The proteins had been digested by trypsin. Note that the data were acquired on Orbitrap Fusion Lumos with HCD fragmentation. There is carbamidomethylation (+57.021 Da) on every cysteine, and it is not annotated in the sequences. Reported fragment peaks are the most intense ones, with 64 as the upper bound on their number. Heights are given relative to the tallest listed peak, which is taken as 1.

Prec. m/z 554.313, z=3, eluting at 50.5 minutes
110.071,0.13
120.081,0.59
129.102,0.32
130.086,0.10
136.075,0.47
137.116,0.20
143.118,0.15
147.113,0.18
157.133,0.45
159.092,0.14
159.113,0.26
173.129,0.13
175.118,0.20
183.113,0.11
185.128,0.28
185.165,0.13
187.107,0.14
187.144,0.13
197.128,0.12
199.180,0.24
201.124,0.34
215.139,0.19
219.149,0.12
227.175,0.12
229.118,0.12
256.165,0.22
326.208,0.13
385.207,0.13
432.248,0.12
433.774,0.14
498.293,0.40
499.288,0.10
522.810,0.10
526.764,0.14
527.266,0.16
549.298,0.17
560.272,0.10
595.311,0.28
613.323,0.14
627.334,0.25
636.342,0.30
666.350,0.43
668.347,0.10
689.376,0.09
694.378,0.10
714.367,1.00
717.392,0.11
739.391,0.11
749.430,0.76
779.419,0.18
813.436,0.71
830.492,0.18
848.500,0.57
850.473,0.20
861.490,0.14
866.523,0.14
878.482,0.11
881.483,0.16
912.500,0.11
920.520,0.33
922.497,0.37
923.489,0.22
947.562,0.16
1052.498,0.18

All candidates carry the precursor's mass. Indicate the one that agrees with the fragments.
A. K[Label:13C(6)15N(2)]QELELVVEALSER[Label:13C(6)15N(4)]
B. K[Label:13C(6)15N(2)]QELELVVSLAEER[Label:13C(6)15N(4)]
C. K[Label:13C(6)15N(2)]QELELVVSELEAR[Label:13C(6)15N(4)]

K[Label:13C(6)15N(2)]QELELVVSELEAR[Label:13C(6)15N(4)], option C. Matched b and y ions by option: 8 for A, 9 for B and 12 for C.

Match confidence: 99%
Identified fragments:
714.367: y6
749.430: b6
813.436: y7
848.500: b7
498.293: y4
636.342: b5
185.128: y1
627.334: y5
256.165: y2
830.492: b7-H2O
947.562: b8
385.207: y3
912.500: y8
694.378: b12-H2O²⁺